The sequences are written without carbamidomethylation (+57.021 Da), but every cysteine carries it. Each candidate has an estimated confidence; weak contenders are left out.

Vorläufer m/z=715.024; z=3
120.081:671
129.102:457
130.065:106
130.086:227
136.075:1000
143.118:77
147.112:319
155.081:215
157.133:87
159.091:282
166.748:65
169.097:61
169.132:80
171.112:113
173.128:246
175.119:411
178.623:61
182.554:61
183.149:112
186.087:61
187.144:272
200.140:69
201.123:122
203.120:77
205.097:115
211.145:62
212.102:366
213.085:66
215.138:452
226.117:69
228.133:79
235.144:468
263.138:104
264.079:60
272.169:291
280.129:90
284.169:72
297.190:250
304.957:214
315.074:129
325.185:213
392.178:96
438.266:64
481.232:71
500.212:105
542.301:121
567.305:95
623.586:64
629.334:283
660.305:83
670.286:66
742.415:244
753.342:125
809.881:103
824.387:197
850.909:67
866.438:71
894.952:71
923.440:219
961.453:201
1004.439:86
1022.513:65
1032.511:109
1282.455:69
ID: LSPGGLLADTWAHQEGTHPR
Confidence: high, 99%
PTMs: none | Formula: C94H143N29O29 | Theoretical neutral mass: 2142.0606 Da | Matched intensity: 31% | Cleavages seen: 13 of 19 | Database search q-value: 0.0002 | Species: Mus musculus | Order not fixed by the main ion series: L1-S2, A8-D9, T10-W11, Q14-E15, G16-H18
Ions assigned:
m/z 159.09: Imm-W
m/z 173.13: a2
m/z 175.12: y1
m/z 201.12: b2
m/z 212.10: int. PGG
m/z 228.13: int. GGL
m/z 272.17: y2
m/z 325.19: int. PGGL
m/z 438.27: int. PGGLL
m/z 481.23: y8 2+
m/z 567.31: y5
m/z 660.31: y11 2+
m/z 753.34: y13 2+
m/z 809.88: y14 2+
m/z 824.39: y7
m/z 866.44: y15 2+
m/z 894.95: y16 2+
m/z 923.44: y17 2+
m/z 961.45: y8
m/z 1032.51: y9

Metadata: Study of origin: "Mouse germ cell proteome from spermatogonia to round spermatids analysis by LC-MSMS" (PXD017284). Source species: Mus musculus. Experimental condition: material: male germ cells; fraction: fraction 3. Proteins were digested with trypsin. The spectra come from Q Exactive HF, and fragmentation was by HCD.